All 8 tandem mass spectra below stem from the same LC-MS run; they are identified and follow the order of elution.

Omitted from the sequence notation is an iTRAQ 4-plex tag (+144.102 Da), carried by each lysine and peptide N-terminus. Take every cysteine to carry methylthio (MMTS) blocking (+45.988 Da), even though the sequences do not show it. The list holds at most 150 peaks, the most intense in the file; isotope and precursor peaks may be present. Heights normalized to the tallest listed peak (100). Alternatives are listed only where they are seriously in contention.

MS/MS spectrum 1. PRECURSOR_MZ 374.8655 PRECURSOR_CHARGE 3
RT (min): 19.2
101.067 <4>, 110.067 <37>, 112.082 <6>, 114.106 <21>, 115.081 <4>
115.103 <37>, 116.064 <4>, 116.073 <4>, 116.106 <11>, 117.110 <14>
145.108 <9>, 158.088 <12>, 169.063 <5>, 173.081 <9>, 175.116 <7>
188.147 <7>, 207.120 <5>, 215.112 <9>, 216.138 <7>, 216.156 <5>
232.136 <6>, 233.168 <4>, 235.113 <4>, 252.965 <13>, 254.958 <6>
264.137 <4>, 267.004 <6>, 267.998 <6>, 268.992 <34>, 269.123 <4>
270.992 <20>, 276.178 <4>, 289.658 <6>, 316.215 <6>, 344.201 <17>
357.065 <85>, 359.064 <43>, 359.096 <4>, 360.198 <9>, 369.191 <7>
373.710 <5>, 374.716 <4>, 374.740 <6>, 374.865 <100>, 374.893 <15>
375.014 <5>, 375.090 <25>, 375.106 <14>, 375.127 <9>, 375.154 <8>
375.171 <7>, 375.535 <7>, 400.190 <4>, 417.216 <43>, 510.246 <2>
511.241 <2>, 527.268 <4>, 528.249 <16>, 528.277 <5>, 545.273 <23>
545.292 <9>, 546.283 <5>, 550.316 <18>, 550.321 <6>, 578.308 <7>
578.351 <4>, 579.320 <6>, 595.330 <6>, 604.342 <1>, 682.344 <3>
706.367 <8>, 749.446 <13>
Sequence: AQPHQGGAGR
Estimated confidence: 99%
Calculated monoisotopic mass: 1121.5812 Da | Explained intensity: 44% | Residues whose order the peaks leave open: A1-Q2, G7-A8
Ion assignments: tag reporter (114.106); tag reporter (115.103); tag reporter (116.106); tag reporter (117.110); cleaved tag (145.108); y1-NH3 (158.088); y1 (175.116); a1 (188.147); y2-NH3 (215.112); y2 (232.136); b4²⁺ (289.658); b2 (344.201); y4 (360.198); p-NH3³⁺ (369.191); p³⁺ (374.865); y5-NH3 (400.190); y5 (417.216); y6-NH3 (528.249); y6 (545.273); a4 (550.316); b4 (578.308); y7 (682.344); b5 (706.367)

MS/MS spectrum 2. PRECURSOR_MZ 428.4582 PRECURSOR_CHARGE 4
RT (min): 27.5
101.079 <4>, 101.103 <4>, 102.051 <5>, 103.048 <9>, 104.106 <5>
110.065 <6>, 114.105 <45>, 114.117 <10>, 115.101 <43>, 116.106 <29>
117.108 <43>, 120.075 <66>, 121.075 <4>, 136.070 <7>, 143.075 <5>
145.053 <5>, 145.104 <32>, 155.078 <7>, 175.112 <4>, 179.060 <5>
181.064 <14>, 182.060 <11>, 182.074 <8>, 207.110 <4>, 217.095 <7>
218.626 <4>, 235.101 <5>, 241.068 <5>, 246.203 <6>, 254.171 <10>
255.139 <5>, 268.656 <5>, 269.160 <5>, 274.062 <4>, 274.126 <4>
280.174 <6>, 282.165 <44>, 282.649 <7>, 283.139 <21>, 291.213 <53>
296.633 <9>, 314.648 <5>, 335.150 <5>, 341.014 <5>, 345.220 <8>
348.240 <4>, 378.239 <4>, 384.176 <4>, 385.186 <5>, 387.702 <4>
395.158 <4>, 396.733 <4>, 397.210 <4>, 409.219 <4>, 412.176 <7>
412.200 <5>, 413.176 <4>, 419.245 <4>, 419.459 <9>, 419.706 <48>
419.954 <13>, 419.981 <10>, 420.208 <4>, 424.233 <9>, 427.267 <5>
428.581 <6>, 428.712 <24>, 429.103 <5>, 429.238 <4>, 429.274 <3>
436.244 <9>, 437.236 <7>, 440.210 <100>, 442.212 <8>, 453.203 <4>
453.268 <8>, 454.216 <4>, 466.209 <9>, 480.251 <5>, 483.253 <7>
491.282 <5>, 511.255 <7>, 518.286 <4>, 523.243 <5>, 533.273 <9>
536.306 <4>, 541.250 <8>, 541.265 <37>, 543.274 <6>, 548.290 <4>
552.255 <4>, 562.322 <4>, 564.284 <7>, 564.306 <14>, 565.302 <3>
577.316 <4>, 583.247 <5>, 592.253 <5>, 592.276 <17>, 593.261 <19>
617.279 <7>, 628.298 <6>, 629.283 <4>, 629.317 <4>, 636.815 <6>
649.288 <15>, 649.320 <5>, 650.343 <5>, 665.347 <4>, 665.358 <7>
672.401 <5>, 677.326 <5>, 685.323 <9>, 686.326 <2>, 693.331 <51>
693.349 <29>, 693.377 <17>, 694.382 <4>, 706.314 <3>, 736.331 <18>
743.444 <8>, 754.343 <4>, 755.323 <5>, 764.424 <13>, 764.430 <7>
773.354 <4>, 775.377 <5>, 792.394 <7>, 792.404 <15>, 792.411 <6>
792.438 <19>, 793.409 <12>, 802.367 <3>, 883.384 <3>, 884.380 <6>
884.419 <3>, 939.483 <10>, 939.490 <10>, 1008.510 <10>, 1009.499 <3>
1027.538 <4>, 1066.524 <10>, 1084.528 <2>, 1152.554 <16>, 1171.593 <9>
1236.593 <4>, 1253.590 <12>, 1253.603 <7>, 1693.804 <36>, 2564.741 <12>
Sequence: HPGQEVFSGSTCK
Estimated confidence: 99%
Calculated monoisotopic mass: 1709.8109 Da | Explained intensity: 40% | Residues whose order the peaks leave open: P2-G3
Ion assignments: tag reporter (114.105); tag reporter (114.117); tag reporter (115.101); tag reporter (116.106); tag reporter (117.108); b3²⁺ (218.626); a1 (254.171); b1 (282.165); b4²⁺ (282.649); int. PGQ (283.139); y1 (291.213); y4²⁺ (314.648); b6-H2O²⁺ (387.702); b3 (436.244); y2 (440.210); int. PGQEV (511.255); y3-H2O (523.243); b9-H2O²⁺ (533.273); a4 (536.306); y3 (541.265); b4 (564.306); y4 (628.298); y10-H2O²⁺ (629.283); a5 (665.347); y5 (685.323); y5 13C (686.326); b5 (693.349); y6-H2O (754.343); y6-NH3 (755.323); a6 (764.424); b6-NH3 (775.377); b6 (792.411); b7 (939.483); b8-H2O (1008.510); b8-NH3 (1009.499); b9-NH3 (1066.524); b10-H2O (1152.554); b11-H2O (1253.603)

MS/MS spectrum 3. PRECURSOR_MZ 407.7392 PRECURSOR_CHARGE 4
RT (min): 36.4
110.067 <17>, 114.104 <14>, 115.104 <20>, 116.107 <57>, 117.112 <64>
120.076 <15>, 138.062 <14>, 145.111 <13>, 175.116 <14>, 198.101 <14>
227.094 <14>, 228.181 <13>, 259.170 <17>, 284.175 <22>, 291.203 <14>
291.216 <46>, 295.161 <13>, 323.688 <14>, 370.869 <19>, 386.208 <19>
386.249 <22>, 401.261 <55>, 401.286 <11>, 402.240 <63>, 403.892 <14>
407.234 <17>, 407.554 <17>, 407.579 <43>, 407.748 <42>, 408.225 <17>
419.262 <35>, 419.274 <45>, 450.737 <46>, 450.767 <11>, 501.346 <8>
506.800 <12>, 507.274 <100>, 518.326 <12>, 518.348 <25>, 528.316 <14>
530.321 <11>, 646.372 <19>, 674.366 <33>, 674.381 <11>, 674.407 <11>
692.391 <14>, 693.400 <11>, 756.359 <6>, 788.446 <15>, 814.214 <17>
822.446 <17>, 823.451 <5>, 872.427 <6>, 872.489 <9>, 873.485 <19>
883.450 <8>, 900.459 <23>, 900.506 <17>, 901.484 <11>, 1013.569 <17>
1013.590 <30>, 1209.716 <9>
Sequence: RPFEPELPVQK
Estimated confidence: 99%
Calculated monoisotopic mass: 1626.9337 Da | Explained intensity: 46% | Source protein: Putative L-type lectin-domain containing receptor kinase I.4 (LECRK14, Q9M3D7) | Residues whose order the peaks leave open: R1-E4, P5-E6
Ion assignments: tag reporter (114.104); tag reporter (115.104); tag reporter (116.107); tag reporter (117.112); cleaved tag (145.111); y1 (291.216); y2-H2O (401.261); y2-NH3 (402.240); y2 (419.274); b6²⁺ (450.737); b7²⁺ (507.274); y3 (518.348); b3-NH3 (528.316); b4 (674.381); b6-NH3 (883.450); b6 (900.459); b7 (1013.569)

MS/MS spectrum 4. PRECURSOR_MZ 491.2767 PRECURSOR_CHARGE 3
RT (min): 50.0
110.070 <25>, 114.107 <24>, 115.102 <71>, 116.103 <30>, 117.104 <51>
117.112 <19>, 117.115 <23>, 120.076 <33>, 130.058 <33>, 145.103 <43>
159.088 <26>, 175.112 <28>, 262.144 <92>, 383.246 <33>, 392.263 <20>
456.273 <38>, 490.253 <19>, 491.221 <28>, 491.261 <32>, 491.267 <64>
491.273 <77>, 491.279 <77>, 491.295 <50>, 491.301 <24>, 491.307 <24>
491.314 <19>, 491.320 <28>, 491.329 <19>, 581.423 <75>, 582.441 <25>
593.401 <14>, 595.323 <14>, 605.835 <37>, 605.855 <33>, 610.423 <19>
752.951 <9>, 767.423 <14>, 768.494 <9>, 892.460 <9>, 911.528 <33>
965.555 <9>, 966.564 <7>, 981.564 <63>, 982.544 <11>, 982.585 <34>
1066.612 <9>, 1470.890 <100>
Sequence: VRPIWDAIDSR
Estimated confidence: 90%
Calculated monoisotopic mass: 1470.8065 Da | Explained intensity: 31% | Residues whose order the peaks leave open: V1-I4, W5-D6, I8-D9, S10-R11
Ion assignments: tag reporter (114.107); tag reporter (115.102); tag reporter (116.103); tag reporter (117.104); tag reporter (117.112); tag reporter (117.115); b2-NH3 (383.246); b6²⁺ (456.273); p³⁺ (491.279); b4-NH3 (593.401); b9²⁺ (605.835); b4 (610.423); b6 (911.528); b7-NH3 (965.555); b7-NH3 13C (966.564); b7 (982.544)

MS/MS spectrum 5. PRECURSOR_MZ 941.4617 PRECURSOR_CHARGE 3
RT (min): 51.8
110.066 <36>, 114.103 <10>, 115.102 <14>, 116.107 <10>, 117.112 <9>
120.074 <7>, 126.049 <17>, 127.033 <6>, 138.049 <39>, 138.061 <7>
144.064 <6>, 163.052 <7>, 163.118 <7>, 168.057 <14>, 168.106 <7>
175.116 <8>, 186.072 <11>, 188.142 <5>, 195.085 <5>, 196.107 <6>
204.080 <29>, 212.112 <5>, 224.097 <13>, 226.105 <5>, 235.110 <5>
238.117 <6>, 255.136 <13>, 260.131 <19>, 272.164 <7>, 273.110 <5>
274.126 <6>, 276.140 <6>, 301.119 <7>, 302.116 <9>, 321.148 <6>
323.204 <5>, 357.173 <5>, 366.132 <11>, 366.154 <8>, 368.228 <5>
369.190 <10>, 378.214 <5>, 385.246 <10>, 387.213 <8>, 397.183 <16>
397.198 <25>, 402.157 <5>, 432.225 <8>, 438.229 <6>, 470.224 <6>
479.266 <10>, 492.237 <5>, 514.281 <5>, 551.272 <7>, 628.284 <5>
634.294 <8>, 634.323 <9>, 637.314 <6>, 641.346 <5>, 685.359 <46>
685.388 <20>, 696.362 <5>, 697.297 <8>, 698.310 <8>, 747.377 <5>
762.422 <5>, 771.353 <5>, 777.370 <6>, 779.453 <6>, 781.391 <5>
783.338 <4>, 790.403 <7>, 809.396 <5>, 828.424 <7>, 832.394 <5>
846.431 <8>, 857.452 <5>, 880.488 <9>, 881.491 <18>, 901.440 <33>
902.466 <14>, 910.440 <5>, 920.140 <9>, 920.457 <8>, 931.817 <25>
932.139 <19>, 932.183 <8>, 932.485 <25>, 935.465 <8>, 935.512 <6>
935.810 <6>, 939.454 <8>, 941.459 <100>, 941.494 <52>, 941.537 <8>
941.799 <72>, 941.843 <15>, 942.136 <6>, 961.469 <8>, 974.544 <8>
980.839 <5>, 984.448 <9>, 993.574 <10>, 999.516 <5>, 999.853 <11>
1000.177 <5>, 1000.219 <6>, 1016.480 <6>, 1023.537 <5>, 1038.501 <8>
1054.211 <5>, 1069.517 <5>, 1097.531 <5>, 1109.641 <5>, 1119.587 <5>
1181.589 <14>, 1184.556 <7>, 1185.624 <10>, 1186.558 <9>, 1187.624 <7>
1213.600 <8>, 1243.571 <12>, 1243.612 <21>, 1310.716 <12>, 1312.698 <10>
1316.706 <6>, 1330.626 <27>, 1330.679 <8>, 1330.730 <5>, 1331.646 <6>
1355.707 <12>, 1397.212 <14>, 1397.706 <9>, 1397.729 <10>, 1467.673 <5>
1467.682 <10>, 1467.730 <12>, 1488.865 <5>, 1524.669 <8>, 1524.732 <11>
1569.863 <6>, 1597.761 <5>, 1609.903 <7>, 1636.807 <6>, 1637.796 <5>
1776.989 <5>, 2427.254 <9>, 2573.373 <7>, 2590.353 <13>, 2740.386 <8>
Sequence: DHPGM(+15.99)IQVFLGHSGGLDTDGNELPR
Estimated confidence: 99%
Calculated monoisotopic mass: 2821.3575 Da | Explained intensity: 35% | Residues whose order the peaks leave open: P3-G4, I6-Q7, F9-L10, G15-L16, T18-D19, G20-P24
Ion assignments: tag reporter (114.103); tag reporter (115.102); tag reporter (116.107); tag reporter (117.112); y1 (175.116); b1 (260.131); b4²⁺ (276.140); int. PGM(+15.99) (302.116); y3-NH3 (368.228); b2 (397.198); b7²⁺ (470.224); b4 (551.272); y6 (685.359); b5 (698.310); b13-H2O²⁺ (781.391); b13²⁺ (790.403); y23³⁺ (809.396); y8 (901.440); p-H2O³⁺ (935.465); b7 (939.454); p³⁺ (941.459); p³⁺ 13C (941.799); p³⁺ 13C2 (942.136); b17²⁺ (961.469); y9 (1016.480); b8 (1038.501); b19²⁺ (1069.517); y23-CH4SO²⁺ (1181.589); y11 (1186.558); y23²⁺ (1213.600); y12 (1243.571); y13 (1330.626); b11 (1355.707); y14 (1467.682); y15 (1524.732); b14 (1636.807)

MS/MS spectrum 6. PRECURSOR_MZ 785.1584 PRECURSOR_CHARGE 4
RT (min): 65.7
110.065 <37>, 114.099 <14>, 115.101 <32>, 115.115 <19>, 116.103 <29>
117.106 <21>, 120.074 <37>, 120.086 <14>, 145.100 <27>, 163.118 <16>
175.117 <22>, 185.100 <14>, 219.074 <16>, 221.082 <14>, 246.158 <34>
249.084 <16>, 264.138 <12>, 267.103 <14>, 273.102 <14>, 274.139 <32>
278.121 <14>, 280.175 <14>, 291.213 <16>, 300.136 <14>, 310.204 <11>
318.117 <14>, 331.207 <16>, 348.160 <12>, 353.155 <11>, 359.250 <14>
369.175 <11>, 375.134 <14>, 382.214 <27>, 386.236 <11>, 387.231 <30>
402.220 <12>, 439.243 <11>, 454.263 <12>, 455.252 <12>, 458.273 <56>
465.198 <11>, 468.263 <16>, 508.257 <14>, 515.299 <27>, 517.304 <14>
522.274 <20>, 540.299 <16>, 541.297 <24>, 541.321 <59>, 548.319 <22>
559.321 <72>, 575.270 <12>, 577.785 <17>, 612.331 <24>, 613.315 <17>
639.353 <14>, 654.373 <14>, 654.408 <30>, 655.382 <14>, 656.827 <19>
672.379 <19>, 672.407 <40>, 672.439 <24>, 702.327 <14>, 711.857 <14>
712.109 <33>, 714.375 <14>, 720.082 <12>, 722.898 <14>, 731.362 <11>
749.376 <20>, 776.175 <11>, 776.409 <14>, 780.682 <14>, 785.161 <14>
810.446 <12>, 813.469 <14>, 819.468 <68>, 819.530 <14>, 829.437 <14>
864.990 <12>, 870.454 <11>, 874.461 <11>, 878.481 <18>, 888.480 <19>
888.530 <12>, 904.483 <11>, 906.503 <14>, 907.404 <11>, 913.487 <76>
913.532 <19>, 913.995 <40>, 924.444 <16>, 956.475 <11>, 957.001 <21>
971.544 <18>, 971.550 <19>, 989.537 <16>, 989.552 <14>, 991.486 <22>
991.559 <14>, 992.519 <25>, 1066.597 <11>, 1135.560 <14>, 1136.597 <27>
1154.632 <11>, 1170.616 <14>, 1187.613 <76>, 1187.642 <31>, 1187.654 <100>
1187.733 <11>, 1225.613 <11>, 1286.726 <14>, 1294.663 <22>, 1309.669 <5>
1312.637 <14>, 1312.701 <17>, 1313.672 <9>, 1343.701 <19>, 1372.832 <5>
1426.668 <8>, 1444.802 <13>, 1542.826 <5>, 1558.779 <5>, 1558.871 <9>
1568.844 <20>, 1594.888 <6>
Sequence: EIATLFSTM(+15.99)ASPGLNTGVPVLEHSGHVGR
Estimated confidence: 99%
Calculated monoisotopic mass: 3136.6097 Da | Explained intensity: 39% | Residues whose order the peaks leave open: E1-I2, T8-M9, P12-L14, G17-V18, P19-V20, L21-E22, S24-G25, V27-G28
Ion assignments: tag reporter (115.115); tag reporter (116.103); tag reporter (117.106); y1 (175.117); a1 (246.158); y3 (331.207); b2 (387.231); b3 (458.273); y4 (468.263); y5-NH3 (508.257); b4-H2O (541.321); b4 (559.321); y6 (612.331); b5 (672.407); y14-NH3²⁺ (714.375); y14²⁺ (722.898); y7-H2O (731.362); y7 (749.376); p⁴⁺ (785.161); b6 (819.468); b7-H2O (888.480); y18-H2O²⁺ (904.483); b7 (906.503); y18²⁺ (913.487); y18²⁺ 13C (913.995); y19²⁺ (957.001); b8-H2O (989.537); y9 (991.486); y20²⁺ (992.519); b9-H2O (1136.597); y11-NH3 (1170.616); y11 (1187.642); b10 (1225.613); b11-H2O (1294.663); b11 (1312.637); y13 (1343.701); y15 (1558.779)

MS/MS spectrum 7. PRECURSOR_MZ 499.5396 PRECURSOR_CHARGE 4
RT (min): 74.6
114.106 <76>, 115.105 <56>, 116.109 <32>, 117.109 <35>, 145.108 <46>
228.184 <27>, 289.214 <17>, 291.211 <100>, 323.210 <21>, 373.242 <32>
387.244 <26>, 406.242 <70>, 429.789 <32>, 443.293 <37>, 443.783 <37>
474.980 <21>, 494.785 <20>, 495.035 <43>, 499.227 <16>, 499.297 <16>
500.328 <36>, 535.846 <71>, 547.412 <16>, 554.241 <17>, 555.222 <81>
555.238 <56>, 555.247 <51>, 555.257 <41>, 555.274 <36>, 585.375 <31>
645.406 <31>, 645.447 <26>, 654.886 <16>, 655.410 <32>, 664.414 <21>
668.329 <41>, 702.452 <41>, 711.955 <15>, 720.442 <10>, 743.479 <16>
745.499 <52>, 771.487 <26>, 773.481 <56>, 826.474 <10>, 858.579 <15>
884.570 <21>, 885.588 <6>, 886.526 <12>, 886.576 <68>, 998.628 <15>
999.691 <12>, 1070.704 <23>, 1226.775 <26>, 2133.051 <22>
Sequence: LKDGALLAVGTLCDK
Estimated confidence: 99%
Calculated monoisotopic mass: 1994.1270 Da | Explained intensity: 58% | Residues whose order the peaks leave open: L1-D3, L7-A8
Ion assignments: tag reporter (114.106); tag reporter (115.105); tag reporter (116.109); tag reporter (117.109); cleaved tag (145.108); y1 (291.211); b3²⁺ (323.210); b5²⁺ (387.244); y2 (406.242); b6²⁺ (443.783); p-H2O⁴⁺ (495.035); b8²⁺ (535.846); y3 (555.238); b9²⁺ (585.375); b3 (645.406); b11-H2O²⁺ (655.410); b11²⁺ (664.414); y4 (668.329); b4 (702.452); b12-H2O²⁺ (711.955); b5 (773.481); b6 (886.576); b8 (1070.704); b10 (1226.775)

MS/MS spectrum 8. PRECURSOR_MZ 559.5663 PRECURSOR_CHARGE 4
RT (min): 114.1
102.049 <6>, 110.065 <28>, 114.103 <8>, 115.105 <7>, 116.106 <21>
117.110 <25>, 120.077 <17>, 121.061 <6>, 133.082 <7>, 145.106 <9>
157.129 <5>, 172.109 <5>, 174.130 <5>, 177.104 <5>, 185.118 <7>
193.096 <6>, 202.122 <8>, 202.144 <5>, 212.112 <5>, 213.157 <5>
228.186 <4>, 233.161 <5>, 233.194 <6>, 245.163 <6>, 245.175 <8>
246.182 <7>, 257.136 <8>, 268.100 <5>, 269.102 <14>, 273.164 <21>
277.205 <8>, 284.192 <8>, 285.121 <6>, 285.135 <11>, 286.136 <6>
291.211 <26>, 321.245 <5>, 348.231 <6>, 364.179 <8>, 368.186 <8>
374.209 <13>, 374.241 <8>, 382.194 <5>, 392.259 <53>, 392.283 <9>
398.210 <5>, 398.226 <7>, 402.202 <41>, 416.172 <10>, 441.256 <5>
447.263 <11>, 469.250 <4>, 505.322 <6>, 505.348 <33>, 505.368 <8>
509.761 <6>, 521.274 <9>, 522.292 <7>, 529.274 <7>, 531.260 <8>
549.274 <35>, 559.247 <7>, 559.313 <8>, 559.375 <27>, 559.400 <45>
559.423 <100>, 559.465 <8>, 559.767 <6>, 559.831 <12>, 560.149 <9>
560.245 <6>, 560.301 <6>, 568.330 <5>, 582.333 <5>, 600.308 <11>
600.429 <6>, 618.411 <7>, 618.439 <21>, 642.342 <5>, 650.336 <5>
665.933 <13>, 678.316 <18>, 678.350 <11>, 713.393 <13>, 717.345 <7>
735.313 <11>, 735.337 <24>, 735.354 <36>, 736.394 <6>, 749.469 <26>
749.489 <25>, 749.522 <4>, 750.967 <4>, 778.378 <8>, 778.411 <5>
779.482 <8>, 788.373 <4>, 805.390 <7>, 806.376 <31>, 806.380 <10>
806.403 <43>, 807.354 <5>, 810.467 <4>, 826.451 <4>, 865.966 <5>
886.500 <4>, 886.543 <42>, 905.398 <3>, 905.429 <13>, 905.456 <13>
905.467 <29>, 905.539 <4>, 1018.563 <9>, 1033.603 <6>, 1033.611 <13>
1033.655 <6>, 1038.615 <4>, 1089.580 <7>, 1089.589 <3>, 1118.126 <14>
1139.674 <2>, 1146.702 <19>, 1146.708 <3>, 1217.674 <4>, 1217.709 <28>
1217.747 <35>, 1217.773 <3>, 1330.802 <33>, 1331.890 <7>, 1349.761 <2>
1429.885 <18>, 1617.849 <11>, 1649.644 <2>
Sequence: GAEFEGAVIALFHMLITK
Estimated confidence: 99%
Calculated monoisotopic mass: 2234.2377 Da | Explained intensity: 36% | Residues whose order the peaks leave open: G1-A2, E3-F4
Ion assignments: tag reporter (114.103); tag reporter (115.105); tag reporter (116.106); tag reporter (117.110); a2 (245.175); b2 (273.164); y1 (291.211); a3 (374.209); int. HML (382.194); y2 (392.259); y3 (505.348); b4-H2O (531.260); b4 (549.274); y4-H2O (600.429); y4 (618.439); b5 (678.316); b6-H2O (717.345); b6 (735.337); y5 (749.469); y12²⁺ (750.967); y13²⁺ (779.482); b7-H2O (788.373); b7 (806.380); b15²⁺ (865.966); y6 (886.543); b8 (905.456); y7 (1033.603); b10 (1089.580); p²⁺ (1118.126); y8 (1146.702); y9 (1217.709); y10 (1330.802); y11 (1429.885); b14 (1617.849)

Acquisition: Sample: Arabidopsis thaliana. The study searched for proteins downstream of the ubiquitin-conjugating enzyme PHO2 in Arabidopsis roots. It used iTRAQ-labelled quantitative membrane proteomics, comparing wild type and the pho2 mutant under two phosphate growth conditions, with SCX-fractionated replicate sets. Recorded for this sample: material: root; fraction: SCX fraction 48. Enzymatic digestion was performed using trypsin. Spectra from TripleTOF 5600.